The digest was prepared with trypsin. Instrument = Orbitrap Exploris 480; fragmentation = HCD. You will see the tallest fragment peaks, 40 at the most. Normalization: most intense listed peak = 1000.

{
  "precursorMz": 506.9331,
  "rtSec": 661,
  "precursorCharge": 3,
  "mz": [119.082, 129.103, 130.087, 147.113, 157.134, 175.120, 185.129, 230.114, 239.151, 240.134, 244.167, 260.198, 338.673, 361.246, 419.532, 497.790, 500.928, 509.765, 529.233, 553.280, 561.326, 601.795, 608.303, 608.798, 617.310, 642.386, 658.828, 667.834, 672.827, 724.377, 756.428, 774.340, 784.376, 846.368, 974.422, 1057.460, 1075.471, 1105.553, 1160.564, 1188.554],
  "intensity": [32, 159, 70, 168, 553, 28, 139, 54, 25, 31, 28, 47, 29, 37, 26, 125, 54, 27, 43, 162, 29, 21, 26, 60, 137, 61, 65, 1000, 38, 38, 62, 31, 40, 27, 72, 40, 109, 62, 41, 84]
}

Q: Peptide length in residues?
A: Residue count: 14.

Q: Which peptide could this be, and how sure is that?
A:
  AITQSGERDAETIK - 0.99

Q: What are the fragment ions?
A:
| m/z | ion |
|---|---|
| 147.113 | y1 |
| 260.198 | y2 |
| 361.246 | y3 |
| 561.326 | y5 |
| 509.765 | y9^2 |
| 1105.553 | y10 |
| 553.280 | y10^2 |
| 617.310 | y11^2 |
| 667.834 | y12^2 |
| 724.377 | y13^2 |
| 185.129 | b2 |
| 129.103 | y1-H2O |
| 130.087 | y1-NH3 |
| 608.303 | y11-H2O^2 |
| 608.798 | y11-NH3^2 |
| 658.828 | y12-H2O^2 |
| 157.134 | a2 |
| 500.928 | precursor-H2O^3 |
| 230.114 | int(TQ) |

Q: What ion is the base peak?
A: The m/z 667.834 peak is y12^2, meaning the last 12 residues (TQSGERDAETIK), charge 2+.

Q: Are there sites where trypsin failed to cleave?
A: The missed-cleavage count is 1, with no cut after R8.

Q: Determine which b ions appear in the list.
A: b2.

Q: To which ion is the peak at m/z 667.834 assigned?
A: m/z 667.834 represents y12^2, namely the last 12 residues (TQSGERDAETIK), charge 2+.